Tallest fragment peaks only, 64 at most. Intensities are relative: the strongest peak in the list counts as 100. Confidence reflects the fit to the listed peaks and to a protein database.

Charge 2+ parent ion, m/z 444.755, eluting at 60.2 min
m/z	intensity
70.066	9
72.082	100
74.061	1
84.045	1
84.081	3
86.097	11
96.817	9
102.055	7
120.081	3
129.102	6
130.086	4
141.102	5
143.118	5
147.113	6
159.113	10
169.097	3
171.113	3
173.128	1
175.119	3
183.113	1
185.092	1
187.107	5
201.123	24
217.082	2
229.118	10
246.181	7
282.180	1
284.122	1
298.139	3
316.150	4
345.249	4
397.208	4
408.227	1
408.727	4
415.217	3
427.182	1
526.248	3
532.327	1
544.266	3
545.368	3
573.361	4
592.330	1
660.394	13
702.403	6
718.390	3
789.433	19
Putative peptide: VSEVEVVK - 0.99
Monoisotopic mass: 887.4964 Da | Explained intensity: 74% | Cleavages seen: 7 of 7 | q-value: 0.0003 | Order not shown by the fragments: none
Labelled peaks:
72.082	Imm-V
201.123	int EV-CO
789.433	y7+
229.118	int EV
159.113	a2+
246.181	y2+
102.055	Imm-E
702.403	y6+
147.113	y1+
129.102	y1-H2O+
187.107	b2+
397.208	b4-H2O+
130.086	y1-NH3+
573.361	y5+
345.249	y3+
316.150	b3+
415.217	b4+
298.139	b3-H2O+
169.097	b2-H2O+
526.248	b5-H2O+
84.081	Imm-K-NH3
544.266	b5+
217.082	int SE
84.045	Imm-E-H2O

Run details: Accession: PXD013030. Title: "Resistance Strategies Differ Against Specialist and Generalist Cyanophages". Experimental condition: organism: Synechococcus; treatment: cyanophage infection. Proteolysis was carried out with trypsin. Peptides were fragmented with HCD and the spectra were recorded on Q Exactive.